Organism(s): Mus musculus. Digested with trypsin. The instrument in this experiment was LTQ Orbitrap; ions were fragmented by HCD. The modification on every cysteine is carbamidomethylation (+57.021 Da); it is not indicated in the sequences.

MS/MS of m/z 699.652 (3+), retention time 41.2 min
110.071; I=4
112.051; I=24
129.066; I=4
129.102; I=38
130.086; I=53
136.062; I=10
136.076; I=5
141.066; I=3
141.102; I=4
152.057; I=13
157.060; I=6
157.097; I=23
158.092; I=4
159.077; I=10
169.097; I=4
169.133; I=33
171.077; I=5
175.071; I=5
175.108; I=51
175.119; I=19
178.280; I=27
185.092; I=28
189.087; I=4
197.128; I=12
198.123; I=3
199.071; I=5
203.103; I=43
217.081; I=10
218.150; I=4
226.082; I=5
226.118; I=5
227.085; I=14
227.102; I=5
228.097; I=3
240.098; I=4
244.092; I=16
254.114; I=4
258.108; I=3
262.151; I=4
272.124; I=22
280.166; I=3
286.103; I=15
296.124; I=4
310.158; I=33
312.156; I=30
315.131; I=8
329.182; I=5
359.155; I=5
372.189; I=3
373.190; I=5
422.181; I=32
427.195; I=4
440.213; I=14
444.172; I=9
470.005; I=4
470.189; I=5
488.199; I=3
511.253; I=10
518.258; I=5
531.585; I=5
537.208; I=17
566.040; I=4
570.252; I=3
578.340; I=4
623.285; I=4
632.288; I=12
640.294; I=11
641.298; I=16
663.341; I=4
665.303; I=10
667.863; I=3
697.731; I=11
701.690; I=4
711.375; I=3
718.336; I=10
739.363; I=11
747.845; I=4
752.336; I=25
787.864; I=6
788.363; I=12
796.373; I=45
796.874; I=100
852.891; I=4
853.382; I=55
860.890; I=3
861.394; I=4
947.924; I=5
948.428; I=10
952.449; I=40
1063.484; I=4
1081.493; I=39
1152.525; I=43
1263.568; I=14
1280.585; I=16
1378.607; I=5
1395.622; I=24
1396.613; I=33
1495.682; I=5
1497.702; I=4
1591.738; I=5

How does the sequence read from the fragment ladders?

Neutral mass 2095.934 Da (precursor m/z 699.652, 3+).

y ions in order from the C-terminus, measured from water plus a proton (19.018):
y1 175.119: +156.101 = R
y2 262.151: +87.032 = S
y3 422.181: +160.030 = C(+57.02)
y4 537.208: +115.027 = D
y5 665.303: +128.095 = K
y6 752.336: +87.033 = S
y7 853.382: +101.046 = T
y8 952.449: +99.067 = V
y9 1081.493: +129.044 = E
y10 1152.525: +71.032 = A
y11 1280.585: +128.060 = Q
y12 1395.622: +115.037 = D
y14 1591.738: +196.116 = tentatively P + V, order unknown
Subtracting the last y ion from MH+: 505.20 = a gap (residues unknown)

Result: [505.20 Da][196.116 Da]DQAEVTSKDCSR, incomplete where a mass is shown.

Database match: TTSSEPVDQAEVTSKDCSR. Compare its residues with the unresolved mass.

505.20: TTSSE, 505.202 by calculation
196.116: PV, 196.121 by calculation
Total: 2095.933 Da calculated, 2095.934 Da from the precursor.

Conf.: high
Assignments: [(853.382, "y7"), (175.108, "a2"), (796.373, "y14++"), (203.103, "b2"), (1152.525, "y10"), (952.449, "y8"), (1081.493, "y9"), (169.133, "int PV-CO"), (1396.613, "y12 13C"), (422.181, "y3"), (312.156, "int PVD"), (185.092, "b2-H2O"), (752.336, "y6"), (1395.622, "y12"), (272.124, "b3-H2O"), (175.119, "y1"), (537.208, "y4"), (244.092, "int DQ"), (1280.585, "y11"), (440.213, "int PVDQ"), (1263.568, "y11-NH3"), (197.128, "int PV"), (632.288, "y11-NH3++"), (640.294, "int PVDQAE"), (511.253, "int PVDQA"), (948.428, "y17++ 13C"), (665.303, "y5"), (217.081, "int SE"), (444.172, "int DQAE"), (315.131, "int DQA"), (157.060, "int SS-H2O"), (787.864, "y14-NH3++"), (947.924, "y17++"), (359.155, "b4-H2O"), (199.071, "int SE-H2O"), (171.077, "int TS-H2O"), (1591.738, "y14"), (175.071, "int SS"), (227.102, "int EP"), (861.394, "y15++ 13C"), (189.087, "int TS"), (262.151, "y2"), (747.845, "y13++"), (158.092, "y1-NH3"), (427.195, "y7++"), (1063.484, "y9-H2O"), (860.890, "y15++"), (488.199, "b5-H2O")]